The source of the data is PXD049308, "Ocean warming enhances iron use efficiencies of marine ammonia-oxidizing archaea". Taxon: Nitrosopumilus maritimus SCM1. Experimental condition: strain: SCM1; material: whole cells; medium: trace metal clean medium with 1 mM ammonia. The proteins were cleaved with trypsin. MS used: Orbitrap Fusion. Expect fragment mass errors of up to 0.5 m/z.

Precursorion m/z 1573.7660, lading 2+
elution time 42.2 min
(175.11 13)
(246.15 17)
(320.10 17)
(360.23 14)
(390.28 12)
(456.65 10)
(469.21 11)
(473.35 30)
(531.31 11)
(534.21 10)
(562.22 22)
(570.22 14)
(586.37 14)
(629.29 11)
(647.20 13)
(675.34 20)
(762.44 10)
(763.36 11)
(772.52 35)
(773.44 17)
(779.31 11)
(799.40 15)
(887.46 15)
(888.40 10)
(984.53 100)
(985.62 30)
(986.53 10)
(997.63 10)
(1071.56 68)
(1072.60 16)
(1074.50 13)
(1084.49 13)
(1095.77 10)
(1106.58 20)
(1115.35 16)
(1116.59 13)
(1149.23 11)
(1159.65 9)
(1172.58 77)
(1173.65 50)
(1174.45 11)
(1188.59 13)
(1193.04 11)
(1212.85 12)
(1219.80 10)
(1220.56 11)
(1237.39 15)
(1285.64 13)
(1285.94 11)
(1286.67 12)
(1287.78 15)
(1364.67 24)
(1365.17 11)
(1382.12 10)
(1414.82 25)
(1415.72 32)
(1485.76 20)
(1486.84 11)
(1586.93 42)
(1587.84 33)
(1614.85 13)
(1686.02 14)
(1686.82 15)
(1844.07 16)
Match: GDFLEISGTGDPNSAVTAEITSPDGEIINAR - very strong, 99%
Modified residues: none
Precursor mass error: +3.9 ppm
Backbone bonds with an ion: 20 of 30
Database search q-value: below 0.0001
Source protein: Biofilm-associated protein (Nmar_1399, A9A3N3)
Precursor neutral mass: 3145.517 Da
Residues whose order the peaks leave open: G1-F3, L4-E5, G8-N13, S14-A15, G25-E26
Matched peaks:
y1 +R: 175.11
y2 +A: 246.15
y3 +N: 360.23
y4 +I: 473.35
y5 +I: 586.37
y7 +GE: 772.52
y8 +D: 887.46
y9 +P: 984.53
y10 +S: 1071.56
y11 +T: 1172.58
y12 +I: 1285.64
y13 +E: 1414.82
y14 +A: 1485.76
y15 +T: 1586.93
y16 +V: 1686.02
y18 +SA: 1844.07
y24++: 1193.04
b3 +GDF: 320.10
b5 +LE: 562.22
b6 +I: 675.34
b7 +S: 762.44
b11-H2O: 1074.50
a5: 534.21
y7 iso1: 773.44
y8 iso1: 888.40
y9 iso1: 985.62
y10 iso1: 1072.60
y11 iso1: 1173.65
y14 iso1: 1486.84
y15 iso1: 1587.84
y16 iso1: 1686.82